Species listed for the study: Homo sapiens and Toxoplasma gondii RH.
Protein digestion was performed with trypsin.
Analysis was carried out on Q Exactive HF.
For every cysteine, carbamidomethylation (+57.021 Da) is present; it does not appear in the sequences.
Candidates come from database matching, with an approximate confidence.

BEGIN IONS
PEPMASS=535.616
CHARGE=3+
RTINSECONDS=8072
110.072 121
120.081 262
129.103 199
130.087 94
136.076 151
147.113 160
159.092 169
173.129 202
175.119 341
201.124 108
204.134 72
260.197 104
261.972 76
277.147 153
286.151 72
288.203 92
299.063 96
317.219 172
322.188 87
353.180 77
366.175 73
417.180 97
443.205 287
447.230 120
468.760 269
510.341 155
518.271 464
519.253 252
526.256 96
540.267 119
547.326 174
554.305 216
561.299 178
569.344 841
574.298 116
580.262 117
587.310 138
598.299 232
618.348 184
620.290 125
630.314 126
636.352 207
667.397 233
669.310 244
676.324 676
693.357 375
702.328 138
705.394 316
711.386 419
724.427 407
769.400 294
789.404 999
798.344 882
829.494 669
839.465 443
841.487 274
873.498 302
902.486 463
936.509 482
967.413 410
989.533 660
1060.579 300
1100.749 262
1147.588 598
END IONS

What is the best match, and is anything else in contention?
{"SLWASASLLDEKER": "high, 99%"}

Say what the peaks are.
- 789.40: y6
- 676.32: y5
- 989.53: y8
- 1147.59: y10
- 902.49: y7
- 175.12: y1
- 1060.58: y9
- 598.30: b6-H2O
- 173.13: a2
- 561.30: y4
- 159.09: imm. W
- 574.30: y10²⁺
- 201.12: b2
- 286.15: y2-H2O

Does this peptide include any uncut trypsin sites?
Count: 1. Location: after K12.

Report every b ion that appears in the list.
b2.

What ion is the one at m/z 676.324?
The signal at m/z 676.324 is annotated y5: the last 5 residues (DEKER), charge 1+.

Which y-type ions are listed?
y1, y4, y5, y6, y7, y8, y9 and y10.